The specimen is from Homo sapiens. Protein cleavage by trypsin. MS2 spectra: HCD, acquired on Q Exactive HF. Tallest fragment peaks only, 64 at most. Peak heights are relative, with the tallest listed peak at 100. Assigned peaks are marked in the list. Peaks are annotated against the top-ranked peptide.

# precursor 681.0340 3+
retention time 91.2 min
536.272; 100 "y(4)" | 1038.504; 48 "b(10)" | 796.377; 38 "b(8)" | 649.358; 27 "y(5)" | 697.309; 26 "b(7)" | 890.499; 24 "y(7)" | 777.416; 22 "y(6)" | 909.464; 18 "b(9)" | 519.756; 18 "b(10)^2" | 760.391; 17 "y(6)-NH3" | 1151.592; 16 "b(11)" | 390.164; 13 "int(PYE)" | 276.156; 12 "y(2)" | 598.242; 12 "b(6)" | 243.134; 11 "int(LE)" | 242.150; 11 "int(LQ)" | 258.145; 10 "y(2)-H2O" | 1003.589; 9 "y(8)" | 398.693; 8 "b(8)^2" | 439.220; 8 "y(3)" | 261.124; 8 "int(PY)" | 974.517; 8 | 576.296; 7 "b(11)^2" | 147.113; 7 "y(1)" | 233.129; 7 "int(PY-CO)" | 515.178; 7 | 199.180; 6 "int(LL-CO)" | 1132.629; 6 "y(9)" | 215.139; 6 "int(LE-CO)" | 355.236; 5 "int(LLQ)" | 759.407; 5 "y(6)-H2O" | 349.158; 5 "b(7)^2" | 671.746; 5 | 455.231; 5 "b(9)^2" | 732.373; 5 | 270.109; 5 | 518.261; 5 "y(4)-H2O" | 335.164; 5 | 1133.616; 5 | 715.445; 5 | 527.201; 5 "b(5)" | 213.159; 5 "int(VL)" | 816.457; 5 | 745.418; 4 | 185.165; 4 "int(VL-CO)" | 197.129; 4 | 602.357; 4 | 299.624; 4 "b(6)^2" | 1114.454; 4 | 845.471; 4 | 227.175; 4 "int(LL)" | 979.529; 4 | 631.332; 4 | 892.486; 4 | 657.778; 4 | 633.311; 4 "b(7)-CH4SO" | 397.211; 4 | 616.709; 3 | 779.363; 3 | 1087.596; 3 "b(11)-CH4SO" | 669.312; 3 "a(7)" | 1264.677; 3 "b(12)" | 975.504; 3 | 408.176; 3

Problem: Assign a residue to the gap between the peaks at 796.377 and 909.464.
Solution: The distance between the peaks is 113.087, which fits the residue mass of leucine or isoleucine (L/I), 113.084.

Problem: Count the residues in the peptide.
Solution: 18 residues.

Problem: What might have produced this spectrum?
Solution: {"NM[Oxidation]GAHAVVLELLQIPYEK": 0.99}

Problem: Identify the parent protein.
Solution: Inositol 1,4,5-trisphosphate-gated calcium channel ITPR1 (ITPR1, Q14643), residues 1217 to 1234.

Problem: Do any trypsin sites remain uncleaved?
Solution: No missed cleavages.